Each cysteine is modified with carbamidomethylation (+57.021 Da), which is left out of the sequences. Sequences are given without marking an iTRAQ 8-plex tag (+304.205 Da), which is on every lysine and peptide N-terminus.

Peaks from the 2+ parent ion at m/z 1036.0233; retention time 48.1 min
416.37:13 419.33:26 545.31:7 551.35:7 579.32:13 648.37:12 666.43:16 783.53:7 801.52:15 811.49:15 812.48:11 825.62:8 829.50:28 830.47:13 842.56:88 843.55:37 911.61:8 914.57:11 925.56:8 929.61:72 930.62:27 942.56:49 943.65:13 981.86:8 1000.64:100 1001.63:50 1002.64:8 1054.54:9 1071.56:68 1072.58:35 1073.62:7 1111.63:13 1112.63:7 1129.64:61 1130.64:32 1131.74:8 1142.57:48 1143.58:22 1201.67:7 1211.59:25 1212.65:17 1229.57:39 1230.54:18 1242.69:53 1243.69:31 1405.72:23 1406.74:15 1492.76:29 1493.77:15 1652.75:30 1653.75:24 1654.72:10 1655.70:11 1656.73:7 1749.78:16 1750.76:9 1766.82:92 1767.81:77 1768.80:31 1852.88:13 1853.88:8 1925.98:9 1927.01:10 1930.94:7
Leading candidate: NCSYLEASPSLEQLR
Match confidence: confident, 99%
Mods: only the fixed ones
Monoisotopic mass: 2070.0359 Da
Share of listed intensity explained: 89%
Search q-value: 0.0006
Labelled peaks: 416.37 (y3), 419.33 (b1), 545.31 (y4), 551.35 (a2), 579.32 (b2), 648.37 (b3-H2O), 666.43 (b3), 801.52 (a4), 811.49 (b4-H2O), 825.62 (y7-NH3), 829.50 (b4), 830.47 (b4 M+1), 842.56 (y7), 843.55 (y7 M+1), 911.61 (y8-H2O), 914.57 (a5), 925.56 (b5-NH3), 929.61 (y8), 930.62 (y8 M+1), 942.56 (b5), 943.65 (b5 M+1), 1000.64 (y9), 1001.63 (y9 M+1), 1054.54 (b6-NH3), 1071.56 (b6), 1072.58 (b6 M+1), 1111.63 (y10-H2O), 1129.64 (y10), 1130.64 (y10 M+1), 1142.57 (b7), 1143.58 (b7 M+1), 1201.67 (a8), 1211.59 (b8-H2O), 1212.65 (b8-H2O M+1), 1229.57 (b8), 1230.54 (b8 M+1), 1242.69 (y11), 1243.69 (y11 M+1), 1405.72 (y12), 1406.74 (y12 M+1), 1492.76 (y13), 1493.77 (y13 M+1), 1652.75 (y14), 1653.75 (y14 M+1), 1655.70 (b12), 1656.73 (b12 M+1), 1766.82 (b13-NH3), 1767.81 (b13-NH3 M+1)

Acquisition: organism=Rattus rattus. Experimental condition: material: INS-1E insulinoma cells; strain: INS-1E. Digestion enzyme: trypsin. Fragment spectra were generated by CID and measured on LTQ Orbitrap Velos. Fragment m/z values are accurate only to about 0.5.